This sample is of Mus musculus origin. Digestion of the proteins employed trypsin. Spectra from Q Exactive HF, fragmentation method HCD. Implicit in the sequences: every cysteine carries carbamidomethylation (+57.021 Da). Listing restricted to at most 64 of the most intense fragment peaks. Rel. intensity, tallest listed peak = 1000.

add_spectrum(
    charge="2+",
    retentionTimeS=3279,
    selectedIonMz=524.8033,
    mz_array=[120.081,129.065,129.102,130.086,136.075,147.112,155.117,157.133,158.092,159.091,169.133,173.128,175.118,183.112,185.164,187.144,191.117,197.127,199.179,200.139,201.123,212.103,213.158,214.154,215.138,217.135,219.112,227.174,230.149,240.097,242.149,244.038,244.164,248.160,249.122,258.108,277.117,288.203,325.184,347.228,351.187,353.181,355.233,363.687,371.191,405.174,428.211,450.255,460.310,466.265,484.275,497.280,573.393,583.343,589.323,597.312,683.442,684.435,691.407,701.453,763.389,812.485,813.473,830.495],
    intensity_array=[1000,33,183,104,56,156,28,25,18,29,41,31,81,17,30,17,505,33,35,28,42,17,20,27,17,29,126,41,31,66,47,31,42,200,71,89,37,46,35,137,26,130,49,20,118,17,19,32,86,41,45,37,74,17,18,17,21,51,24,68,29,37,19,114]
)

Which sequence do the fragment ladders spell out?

The precursor is at m/z 524.8033, its charge is 2+, and its neutral mass is 1047.592 Da.

y ladder from the C-terminus, baseline water + proton = 19.018:
y1 147.112: +128.094 = K
y2 248.160: +101.048 = T
y3 347.228: +99.068 = V
y4 460.310: +113.082 = L/I
y5 573.393: +113.083 = L/I
y6 701.453: +128.060 = Q
y7 830.495: +129.042 = E
Final y -> MH+: 218.10 = maybe A + F; order not shown

These singly charged ions give only part of the sequence: {218.10}EQLLVTK. Any L could be I.

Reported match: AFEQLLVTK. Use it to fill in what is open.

AF accounts for the 218.10 gap (calc. 218.106).
The peptide's calculated mass is 1047.596 Da.

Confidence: near certain
Peak annotations:
- imm(F), 120.081
- y1-H2O, 129.102
- y1-NH3, 130.086
- y1, 147.112
- int(VT-CO), 173.128
- int(VT-H2O), 183.112
- int(LV-CO), 185.164
- a2, 191.117
- int(LL-CO), 199.179
- int(VT), 201.123
- int(LV), 213.158
- int(QL-CO), 214.154
- b2, 219.112
- int(LL), 227.174
- y2-H2O, 230.149
- int(EQ-H2O), 240.097
- int(QL), 242.149
- y2, 248.160
- int(FE-CO), 249.122
- int(EQ), 258.108
- int(FE), 277.117
- y3, 347.228
- int(EQL-H2O), 353.181
- int(QLL), 355.233
- int(EQL), 371.191
- int(FEQ), 405.174
- y4, 460.310
- int(EQLL), 484.275
- y5, 573.393
- y6-H2O, 683.442
- y6, 701.453
- y7-H2O, 812.485
- y7-NH3, 813.473
- y7, 830.495